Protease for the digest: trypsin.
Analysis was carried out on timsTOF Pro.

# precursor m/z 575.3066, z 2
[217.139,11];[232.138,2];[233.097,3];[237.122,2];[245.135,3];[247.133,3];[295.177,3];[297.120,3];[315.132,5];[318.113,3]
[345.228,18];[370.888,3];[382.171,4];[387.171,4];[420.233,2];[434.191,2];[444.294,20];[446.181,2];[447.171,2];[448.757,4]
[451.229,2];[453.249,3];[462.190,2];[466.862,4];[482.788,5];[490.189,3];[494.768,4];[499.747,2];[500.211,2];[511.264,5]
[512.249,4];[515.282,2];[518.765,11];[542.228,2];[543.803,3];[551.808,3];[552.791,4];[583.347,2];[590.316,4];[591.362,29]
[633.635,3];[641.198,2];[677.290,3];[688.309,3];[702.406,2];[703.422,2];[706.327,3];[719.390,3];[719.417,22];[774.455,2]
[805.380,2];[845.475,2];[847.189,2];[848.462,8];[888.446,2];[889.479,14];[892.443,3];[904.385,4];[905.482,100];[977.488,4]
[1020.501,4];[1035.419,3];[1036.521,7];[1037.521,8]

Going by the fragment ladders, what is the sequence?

The precursor sits at m/z 575.3066 with charge 2+, so the neutral mass is 1148.599 Da.

y series read C-terminus first; origin at water plus a proton (19.018):
y2 232.138: +213.120 = a gap, perhaps G + R, or N + V
y3 345.228: +113.090 = L/I
y4 444.294: +99.066 = V
y5 591.362: +147.068 = F
y6 719.417: +128.055 = Q
y7 848.462: +129.045 = E
y8 905.482: +57.020 = G
y9 1036.521: +131.039 = M
Going from the last y ion to the whole peptide (MH+): 113.08 = L/I

From a start of one proton (1.007), the b ions read from the N-terminal end:
b2 245.135: +244.128 = a gap, perhaps F + P, or L/I + M
b(n) 706.327: +461.192 = a gap, left open
b(n) 805.380: +99.053 = V
End of the b ladder to MH+ - H2O: 326.22 = a gap, left open

Partial sequence: LMGEQFVL<gap 213.120>. Read L as L or I.

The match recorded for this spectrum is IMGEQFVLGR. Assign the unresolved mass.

213.120 = GR (calculated 213.123)
Calculated mass 1148.601 Da; observed 1148.599 Da.

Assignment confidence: very strong
Peak annotations: 232.138 y2, 345.228 y3, 444.294 y4, 591.362 y5, 719.417 y6, 848.462 y7, 905.482 y8, 453.249 y8²⁺, 1036.521 y9, 518.765 y9²⁺, 245.135 b2, 706.327 b6, 805.380 b7, 702.406 y6-NH3, 888.446 y8-NH3, 542.228 b5-NH3, 688.309 b6-H2O, 217.139 a2, 297.120 internal-GEQ-H2O, 315.132 internal-GEQ, 318.113 internal-MGE, 1037.521 y9 iso1